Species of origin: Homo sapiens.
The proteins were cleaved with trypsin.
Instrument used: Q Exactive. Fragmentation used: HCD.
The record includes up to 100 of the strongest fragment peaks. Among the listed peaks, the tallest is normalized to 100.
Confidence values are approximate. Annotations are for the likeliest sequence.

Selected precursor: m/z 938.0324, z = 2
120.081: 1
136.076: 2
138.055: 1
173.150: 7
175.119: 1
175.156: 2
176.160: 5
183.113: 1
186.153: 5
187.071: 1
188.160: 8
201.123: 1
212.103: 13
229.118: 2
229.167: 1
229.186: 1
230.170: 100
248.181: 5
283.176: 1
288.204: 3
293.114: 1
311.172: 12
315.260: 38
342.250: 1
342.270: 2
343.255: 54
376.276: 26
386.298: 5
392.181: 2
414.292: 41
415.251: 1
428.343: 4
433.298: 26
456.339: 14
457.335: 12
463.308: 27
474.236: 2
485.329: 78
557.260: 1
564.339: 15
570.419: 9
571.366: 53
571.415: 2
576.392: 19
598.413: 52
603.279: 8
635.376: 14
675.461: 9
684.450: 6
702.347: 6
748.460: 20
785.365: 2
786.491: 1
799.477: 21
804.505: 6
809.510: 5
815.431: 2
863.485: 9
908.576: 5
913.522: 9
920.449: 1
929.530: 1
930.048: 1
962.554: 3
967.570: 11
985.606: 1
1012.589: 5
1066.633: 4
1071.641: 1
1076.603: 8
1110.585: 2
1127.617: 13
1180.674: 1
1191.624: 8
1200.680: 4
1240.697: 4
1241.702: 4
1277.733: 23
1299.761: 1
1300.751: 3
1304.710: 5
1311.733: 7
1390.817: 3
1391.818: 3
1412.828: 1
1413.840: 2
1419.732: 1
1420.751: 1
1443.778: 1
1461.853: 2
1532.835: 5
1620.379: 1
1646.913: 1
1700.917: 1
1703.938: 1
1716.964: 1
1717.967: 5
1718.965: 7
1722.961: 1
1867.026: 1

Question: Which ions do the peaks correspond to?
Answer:
376.276  y1
433.298  y2
564.339  y3
635.376  y4
748.460  y5
863.485  y6
962.554  y7
1076.603  y8
1191.624  y9
1304.710  y10
1419.732  y11
343.255  b1
456.339  b2
571.366  b3
684.450  b4
799.477  b5
913.522  b6
1012.589  b7
1127.617  b8
1240.697  b9
1311.733  b10
1110.585  b8-NH3
315.260  a1
428.343  a2
929.530  precursor-NH3^2+
230.170  cleaved tag
1241.702  b9 iso1

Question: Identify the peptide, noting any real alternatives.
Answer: [TMT6plex]-ILDIDNVDLAMGK[TMT6plex]
Match confidence: 99%